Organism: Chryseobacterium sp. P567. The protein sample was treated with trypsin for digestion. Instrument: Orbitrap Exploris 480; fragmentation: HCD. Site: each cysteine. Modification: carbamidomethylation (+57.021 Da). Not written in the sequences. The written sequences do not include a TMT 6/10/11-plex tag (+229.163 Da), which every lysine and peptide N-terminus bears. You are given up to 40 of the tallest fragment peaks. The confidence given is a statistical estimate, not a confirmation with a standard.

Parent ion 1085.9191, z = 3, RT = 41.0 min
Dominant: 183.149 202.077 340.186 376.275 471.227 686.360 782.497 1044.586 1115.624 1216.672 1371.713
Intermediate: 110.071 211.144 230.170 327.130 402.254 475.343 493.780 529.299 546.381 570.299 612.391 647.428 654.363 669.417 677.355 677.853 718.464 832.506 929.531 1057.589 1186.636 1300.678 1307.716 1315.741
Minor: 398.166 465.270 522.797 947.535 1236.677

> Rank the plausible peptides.
TAPIGIM(+15.99)GAENAPIEMVVTAPDNATAVK (confidence 0.99)

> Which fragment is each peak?
183.149 int PI-CO
211.144 int PI
230.170 whole tag
327.130 int PDN
340.186 int PIE
376.275 y1
398.166 int APDN
402.254 b2
465.270 y7-H2O++
471.227 int PIEM
475.343 y2
522.797 y8++
546.381 y3
570.299 int PIEMV
612.391 b4
647.428 y4
669.417 b5
718.464 y5
782.497 b6
832.506 y6
929.531 b7
947.535 y7
1044.586 y8
1057.589 b9
1115.624 y9
1186.636 b10
1216.672 y10
1236.677 b11-CH4SO
1300.678 b11
1307.716 b12-CH4SO
1315.741 y11
1371.713 b12

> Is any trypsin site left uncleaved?
No, none.

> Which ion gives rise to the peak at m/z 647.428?
The ion at m/z 647.428 is y4, corresponding to the last 4 residues (TAVK), charge 1+.

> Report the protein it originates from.
Efflux RND transporter permease subunit (EU348_15835, A0A411DQD1, Chryseobacterium indologenes), residues 663 to 690 (shared; other genes: 5).

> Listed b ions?
b2, b4, b5, b6, b7, b9, b10, b11 and b12.